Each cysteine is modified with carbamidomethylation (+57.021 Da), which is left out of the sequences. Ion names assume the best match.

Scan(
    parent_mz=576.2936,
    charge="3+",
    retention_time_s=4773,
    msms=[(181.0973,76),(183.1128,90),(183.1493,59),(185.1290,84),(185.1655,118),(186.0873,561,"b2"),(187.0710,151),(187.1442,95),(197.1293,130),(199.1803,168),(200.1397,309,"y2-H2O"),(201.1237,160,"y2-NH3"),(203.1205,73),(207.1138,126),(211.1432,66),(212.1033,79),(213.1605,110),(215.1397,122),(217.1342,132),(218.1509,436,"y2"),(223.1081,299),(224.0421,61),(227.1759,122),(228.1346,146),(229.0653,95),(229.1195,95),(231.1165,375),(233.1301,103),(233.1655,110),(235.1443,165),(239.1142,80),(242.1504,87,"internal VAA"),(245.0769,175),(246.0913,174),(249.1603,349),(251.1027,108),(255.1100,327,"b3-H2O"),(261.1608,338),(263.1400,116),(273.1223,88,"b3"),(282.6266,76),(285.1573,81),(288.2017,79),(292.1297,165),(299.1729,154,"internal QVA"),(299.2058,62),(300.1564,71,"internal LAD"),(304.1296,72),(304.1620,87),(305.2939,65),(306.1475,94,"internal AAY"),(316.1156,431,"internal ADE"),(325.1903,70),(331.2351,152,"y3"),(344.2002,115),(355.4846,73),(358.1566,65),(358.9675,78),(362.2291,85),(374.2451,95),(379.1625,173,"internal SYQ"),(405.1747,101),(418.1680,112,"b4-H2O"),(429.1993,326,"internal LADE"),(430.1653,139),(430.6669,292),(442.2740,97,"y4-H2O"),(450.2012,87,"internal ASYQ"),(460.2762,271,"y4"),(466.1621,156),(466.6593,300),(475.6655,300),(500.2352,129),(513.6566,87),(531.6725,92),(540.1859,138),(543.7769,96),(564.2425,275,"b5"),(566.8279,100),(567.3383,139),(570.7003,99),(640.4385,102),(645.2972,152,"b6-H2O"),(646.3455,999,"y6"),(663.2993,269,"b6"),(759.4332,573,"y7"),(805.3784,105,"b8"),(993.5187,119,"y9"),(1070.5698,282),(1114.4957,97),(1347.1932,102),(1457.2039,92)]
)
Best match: NASYQVAAYLADEIAK, 0.99
Modified residues: none
Calculated mass: 1725.8574 Da
Backbone bonds with an ion: 11 of 15
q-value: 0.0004
Peptide ends: one end was not made by the enzyme
Stretches of unproven order: N1-A2, Y4-Q5, A11-D12, A15-K16

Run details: Proteomics of empty E. coli prey bdelloplasts left after predation by a Bdellovibrio bacteriovorus mutant lacking the MIDAS adhesin gene bd0875. The aim was to show that predator proteins secreted during failed invasion remain in the dead prey. A single enriched sample was analysed. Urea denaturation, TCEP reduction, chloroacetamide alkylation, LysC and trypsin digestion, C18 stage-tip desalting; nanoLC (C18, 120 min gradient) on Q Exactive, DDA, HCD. The sample: organism: Escherichia coli prey with Bdellovibrio bacteriovorus predator; strain: B. bacteriovorus HD100 Δbd0875 on E. coli S17-1; material: empty bdelloplasts enriched by Percoll gradient; genotype: predator deletion of bd0875 (MIDAS adhesin). Enzyme: trypsin. The spectra come from Q Exactive, and fragmentation was by HCD.